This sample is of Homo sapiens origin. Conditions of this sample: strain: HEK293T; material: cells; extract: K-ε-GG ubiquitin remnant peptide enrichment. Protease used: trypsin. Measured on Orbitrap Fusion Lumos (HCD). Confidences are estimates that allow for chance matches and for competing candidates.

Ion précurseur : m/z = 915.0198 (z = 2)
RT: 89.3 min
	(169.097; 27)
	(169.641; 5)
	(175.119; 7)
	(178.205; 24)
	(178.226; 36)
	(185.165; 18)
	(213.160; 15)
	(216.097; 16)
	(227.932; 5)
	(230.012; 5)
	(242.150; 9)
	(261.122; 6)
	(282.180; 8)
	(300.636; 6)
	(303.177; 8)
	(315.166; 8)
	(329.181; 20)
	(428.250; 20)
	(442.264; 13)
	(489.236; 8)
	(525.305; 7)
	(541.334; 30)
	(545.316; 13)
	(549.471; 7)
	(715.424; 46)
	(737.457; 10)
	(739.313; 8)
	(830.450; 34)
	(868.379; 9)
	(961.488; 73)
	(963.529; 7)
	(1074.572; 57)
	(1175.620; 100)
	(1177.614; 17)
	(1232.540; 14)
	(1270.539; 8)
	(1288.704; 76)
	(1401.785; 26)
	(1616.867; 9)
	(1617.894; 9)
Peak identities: [(175.119, "y(1)"), (303.177, "y(2)"), (545.316, "y(3)"), (715.424, "y(5)"), (830.450, "y(6)"), (961.488, "y(7)"), (1074.572, "y(8)"), (1175.620, "y(9)"), (1288.704, "y(10)"), (1401.785, "y(11)"), (1616.867, "y(13)"), (213.160, "b(2)"), (428.250, "b(4)"), (541.334, "b(5)"), (282.180, "b(3)-H2O"), (737.457, "b(7)-H2O"), (185.165, "a(2)"), (216.097, "int SQ"), (242.150, "int QL"), (315.166, "int VSQ"), (329.181, "int SQL"), (442.264, "int SQLL")]
Proposed sequence: IVSQLLTLMDGLK(gg)QR
Est. probability: 0.99
Other candidates: none found
Modifications: a diglycine remnant of ubiquitin on K13
Molecular formula: C79H141N23O24S
Precursor mass error: +0.5 ppm
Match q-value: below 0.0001
Species: Homo sapiens
Observed mass: 1828.025 Da
Order not shown by the fragments: I1-V2, S3-Q4, G11-L12